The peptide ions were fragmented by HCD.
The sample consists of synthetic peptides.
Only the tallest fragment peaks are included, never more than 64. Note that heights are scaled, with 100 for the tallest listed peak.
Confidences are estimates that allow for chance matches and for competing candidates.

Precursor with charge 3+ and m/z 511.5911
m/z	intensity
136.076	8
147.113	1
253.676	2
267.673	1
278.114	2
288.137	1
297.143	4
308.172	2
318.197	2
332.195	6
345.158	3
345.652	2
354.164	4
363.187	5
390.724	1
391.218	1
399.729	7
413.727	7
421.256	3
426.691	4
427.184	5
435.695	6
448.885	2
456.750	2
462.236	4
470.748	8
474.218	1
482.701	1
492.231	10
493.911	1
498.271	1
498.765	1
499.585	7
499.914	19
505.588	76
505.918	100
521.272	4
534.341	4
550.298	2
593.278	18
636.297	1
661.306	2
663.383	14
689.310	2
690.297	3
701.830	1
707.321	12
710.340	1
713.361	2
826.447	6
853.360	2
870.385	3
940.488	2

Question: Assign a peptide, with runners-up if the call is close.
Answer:
#1 LGHILEYNTETDK (confident)

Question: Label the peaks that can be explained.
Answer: 136.076 is immonium Y, 147.113 is y1, 267.673 is b5^2+, 278.114 is internal YN, 288.137 is y5-H2O^2+, 297.143 is y5^2+, 308.172 is b3, 332.195 is b6^2+, 345.158 is y6-H2O^2+, 345.652 is y6-NH3^2+, 354.164 is y6^2+, 363.187 is y3, 413.727 is b7^2+, 421.256 is b4, 426.691 is y7-H2O^2+, 427.184 is y7-NH3^2+, 435.695 is y7^2+, 462.236 is b8-NH3^2+, 470.748 is b8^2+, 474.218 is y4-H2O, 492.231 is y4, 505.588 is precursor-H2O^3+, 505.918 is precursor-NH3^3+, 521.272 is b9^2+, 534.341 is b5, 593.278 is y5, 663.383 is b6, 689.310 is y6-H2O, 690.297 is y6-NH3, 701.830 is y12-NH3^2+, 707.321 is y6, 710.340 is y12^2+, 826.447 is b7, 853.360 is y7-NH3, 870.385 is y7, 940.488 is b8

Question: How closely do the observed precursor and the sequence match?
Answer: The theoretical m/z is 511.5912, which gives an error of -0.2 ppm.